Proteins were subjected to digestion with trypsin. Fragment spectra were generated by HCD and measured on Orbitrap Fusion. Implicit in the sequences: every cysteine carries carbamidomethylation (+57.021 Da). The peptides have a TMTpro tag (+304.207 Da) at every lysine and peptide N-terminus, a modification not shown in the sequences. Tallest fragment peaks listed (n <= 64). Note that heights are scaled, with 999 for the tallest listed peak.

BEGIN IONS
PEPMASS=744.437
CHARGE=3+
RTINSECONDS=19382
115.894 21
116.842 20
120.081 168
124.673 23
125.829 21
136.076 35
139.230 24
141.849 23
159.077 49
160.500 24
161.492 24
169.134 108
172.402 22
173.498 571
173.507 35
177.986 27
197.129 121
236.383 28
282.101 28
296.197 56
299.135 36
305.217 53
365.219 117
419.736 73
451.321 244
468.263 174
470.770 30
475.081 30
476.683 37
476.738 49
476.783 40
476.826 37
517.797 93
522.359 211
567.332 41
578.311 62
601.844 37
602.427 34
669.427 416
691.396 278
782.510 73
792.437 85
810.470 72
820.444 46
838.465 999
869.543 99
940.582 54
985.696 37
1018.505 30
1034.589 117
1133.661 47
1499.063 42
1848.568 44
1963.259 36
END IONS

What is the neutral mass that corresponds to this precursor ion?
Subtract 1.00728 from the m/z and multiply the result by 3: 2230.289 Da.

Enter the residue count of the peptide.
16 amino acid residues.

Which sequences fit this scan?
  ADSLFPVVSAASIFAK [0.99]

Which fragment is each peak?
immonium F: 120.081
internal-SA: 159.077
internal-PV-CO: 169.134
internal-PV: 197.129
internal-PVV: 296.197
cleaved tag: 305.217
y_1+: 451.321
y_2+: 522.359
b_3+: 578.311
y_3+: 669.427
b_4+: 691.396
y_4+: 782.510
a_5+: 810.470
b_5+: 838.465
y_5+: 869.543
y_6+: 940.582
b_7+: 1034.589
b_8+: 1133.661

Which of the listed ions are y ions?
y1, y2, y3, y4, y5 and y6.

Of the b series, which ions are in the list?
b3, b4, b5, b7 and b8.

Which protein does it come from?
Ribonuclease H2 subunit A (Rnaseh2a, Q9CWY8), residues 169 to 184.